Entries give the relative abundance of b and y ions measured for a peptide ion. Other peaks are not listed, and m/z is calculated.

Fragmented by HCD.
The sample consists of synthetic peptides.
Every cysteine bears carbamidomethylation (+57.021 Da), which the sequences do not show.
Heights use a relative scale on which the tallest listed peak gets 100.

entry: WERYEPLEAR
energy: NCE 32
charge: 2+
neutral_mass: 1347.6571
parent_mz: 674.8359
x: [175.119, 246.156, 316.129, 375.199, 431.198, 472.230, 487.740, 517.275, 552.261, 581.796, 585.336, 635.294, 714.378, 764.336, 861.389, 877.441, 974.473, 1103.516, 1174.553]
relInt: [31, 100, 5, 2, 7, 11, 3, 31, 4, 4, 40, 4, 9, 28, 1, 23, 12, 53, 8]
assignment: ["y(1)", "y(2)", "b(2)", "y(3)", "b(6)²⁺", "b(3)", "b(7)²⁺", "y(8)²⁺", "b(8)²⁺", "y(9)²⁺", "y(5)", "b(4)", "y(6)", "b(5)", "b(6)", "y(7)", "b(7)", "b(8)", "b(9)"]

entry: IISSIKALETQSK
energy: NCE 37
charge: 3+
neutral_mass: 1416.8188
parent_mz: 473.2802
x: [147.113, 227.175, 234.145, 362.203, 452.759, 463.251, 509.301, 552.817, 592.294, 596.333, 652.875, 705.378, 776.415, 904.510, 1017.594, 1104.626, 1191.658]
relInt: [18, 17, 46, 12, 27, 44, 4, 4, 31, 25, 6, 43, 100, 48, 5, 2, 1]
assignment: ["y(1)", "b(2)", "y(2)", "y(3)", "y(8)²⁺", "y(4)", "y(9)²⁺", "y(10)²⁺", "y(5)", "y(11)²⁺", "y(12)²⁺", "y(6)", "y(7)", "y(8)", "y(9)", "y(10)", "y(11)"]

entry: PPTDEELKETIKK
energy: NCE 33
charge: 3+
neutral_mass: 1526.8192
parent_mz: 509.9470
x: [147.113, 195.113, 275.208, 296.160, 373.742, 388.292, 411.187, 430.284, 489.340, 520.251, 540.230, 559.327, 570.775, 616.840, 618.382, 627.317, 667.364, 669.273, 691.364, 715.891, 746.477, 782.357, 859.561, 910.452, 1232.673, 1253.626]
relInt: [100, 3, 18, 2, 8, 3, 11, 15, 9, 13, 13, 7, 8, 11, 25, 4, 21, 27, 18, 83, 12, 18, 5, 7, 4, 2]
assignment: ["y(1)", "b(2)", "y(2)", "b(3)", "y(6)²⁺", "y(3)", "b(4)", "y(7)²⁺", "y(4)", "b(9)²⁺", "b(5)", "y(9)²⁺", "b(10)²⁺", "y(10)²⁺", "y(5)", "b(11)²⁺", "y(11)²⁺", "b(6)", "b(12)²⁺", "y(12)²⁺", "y(6)", "b(7)", "y(7)", "b(8)", "y(10)", "b(11)"]

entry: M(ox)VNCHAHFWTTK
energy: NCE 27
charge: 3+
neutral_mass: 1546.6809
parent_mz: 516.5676
x: [147.113, 247.111, 248.160, 329.625, 341.682, 349.208, 361.154, 365.144, 410.211, 433.673, 445.730, 514.259, 535.287, 594.274, 600.247, 650.771, 651.296, 682.356, 700.830, 729.281, 819.415, 890.452, 1027.511]
relInt: [11, 10, 6, 1, 2, 6, 2, 1, 8, 5, 7, 11, 8, 16, 3, 3, 100, 13, 25, 3, 7, 5, 3]
assignment: ["y(1)", "b(2)", "y(2)", "b(5)²⁺", "y(5)²⁺", "y(3)", "b(3)", "b(6)²⁺", "y(6)²⁺", "b(7)²⁺", "y(7)²⁺", "y(8)²⁺", "y(4)", "y(9)²⁺", "b(9)²⁺", "b(10)²⁺", "y(10)²⁺", "y(5)", "y(11)²⁺", "b(6)", "y(6)", "y(7)", "y(8)"]

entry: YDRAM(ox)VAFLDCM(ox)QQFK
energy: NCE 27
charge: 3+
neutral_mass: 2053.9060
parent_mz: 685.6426
x: [147.113, 294.181, 327.139, 376.673, 412.192, 422.240, 429.186, 485.726, 486.699, 543.241, 550.298, 616.776, 653.271, 697.334, 752.340, 823.377, 857.364, 970.445, 972.391, 1083.529, 1085.475, 1198.556, 1232.544, 1303.581]
relInt: [30, 30, 22, 22, 22, 9, 9, 17, 4, 13, 9, 13, 26, 17, 35, 74, 43, 100, 100, 17, 43, 9, 30, 4]
assignment: ["y(1)", "y(2)", "b(5)²⁺", "b(6)²⁺", "b(7)²⁺", "y(3)", "y(6)²⁺", "b(8)²⁺", "y(7)²⁺", "y(8)²⁺", "y(4)", "y(9)²⁺", "b(5)", "y(5)", "b(6)", "b(7)", "y(6)", "b(8)", "y(7)", "b(9)", "y(8)", "b(10)", "y(9)", "y(10)"]

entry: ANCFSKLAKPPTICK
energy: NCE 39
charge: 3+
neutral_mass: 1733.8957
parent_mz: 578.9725
x: [147.113, 186.087, 307.143, 309.668, 346.118, 358.194, 420.228, 521.275, 618.328, 715.381, 821.397, 892.435, 914.513, 1027.597]
relInt: [64, 24, 65, 14, 19, 28, 18, 10, 57, 100, 6, 7, 13, 6]
assignment: ["y(1)", "b(2)", "y(2)", "y(5)²⁺", "b(3)", "y(6)²⁺", "y(3)", "y(4)", "y(5)", "y(6)", "b(7)", "b(8)", "y(8)", "y(9)"]

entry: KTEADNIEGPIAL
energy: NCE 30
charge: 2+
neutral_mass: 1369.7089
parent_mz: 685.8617
x: [132.102, 203.139, 359.193, 386.695, 413.276, 430.230, 451.217, 470.297, 479.727, 528.254, 545.257, 584.796, 599.340, 620.314, 659.299, 772.384, 901.426, 958.448, 1055.500, 1141.573, 1168.584, 1239.622, 1242.621]
relInt: [25, 63, 3, 2, 11, 3, 7, 10, 24, 29, 10, 8, 3, 26, 10, 27, 42, 100, 3, 4, 34, 8, 9]
assignment: ["y(1)", "y(2)", "b(3)", "b(7)²⁺", "y(4)", "b(4)", "b(8)²⁺", "y(5)", "b(9)²⁺", "b(10)²⁺", "b(5)", "b(11)²⁺", "y(6)", "b(12)²⁺", "b(6)", "b(7)", "b(8)", "b(9)", "b(10)", "y(11)", "b(11)", "b(12)", "y(12)"]

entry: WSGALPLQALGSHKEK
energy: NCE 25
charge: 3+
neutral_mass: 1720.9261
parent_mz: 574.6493
x: [274.119, 276.155, 399.727, 402.177, 435.246, 499.275, 515.261, 604.343, 628.341, 660.885, 685.363, 696.404, 724.915, 768.431, 788.418, 798.447, 869.484, 997.543, 1207.679]
relInt: [15, 2, 2, 2, 2, 3, 3, 71, 2, 21, 8, 12, 100, 84, 6, 5, 6, 3, 5]
assignment: ["b(2)", "y(2)", "y(7)²⁺", "b(4)", "y(8)²⁺", "y(9)²⁺", "b(5)", "y(11)²⁺", "y(5)", "y(12)²⁺", "y(6)", "y(13)²⁺", "y(14)²⁺", "y(15)²⁺", "b(15)²⁺", "y(7)", "y(8)", "y(9)", "y(11)"]

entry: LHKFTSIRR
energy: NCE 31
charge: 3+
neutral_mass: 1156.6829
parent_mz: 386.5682
x: [175.119, 251.150, 316.696, 390.230, 454.277, 522.807, 531.336, 632.384, 779.452]
relInt: [23, 24, 4, 33, 100, 19, 2, 5, 4]
assignment: ["y(1)", "b(2)", "y(5)²⁺", "y(6)²⁺", "y(7)²⁺", "y(8)²⁺", "y(4)", "y(5)", "y(6)"]

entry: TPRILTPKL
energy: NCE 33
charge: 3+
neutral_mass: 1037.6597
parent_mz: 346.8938
x: [132.102, 178.108, 179.128, 199.108, 234.650, 260.197, 291.192, 355.209, 357.250, 420.787, 458.297, 468.293, 469.313, 581.377, 682.425]
relInt: [11, 3, 4, 6, 3, 38, 7, 33, 44, 1, 12, 34, 12, 100, 4]
assignment: ["y(1)", "b(3)²⁺", "y(3)²⁺", "b(2)", "b(4)²⁺", "y(2)", "b(5)²⁺", "b(3)", "y(3)", "y(7)²⁺", "y(4)", "b(4)", "y(8)²⁺", "b(5)", "b(6)"]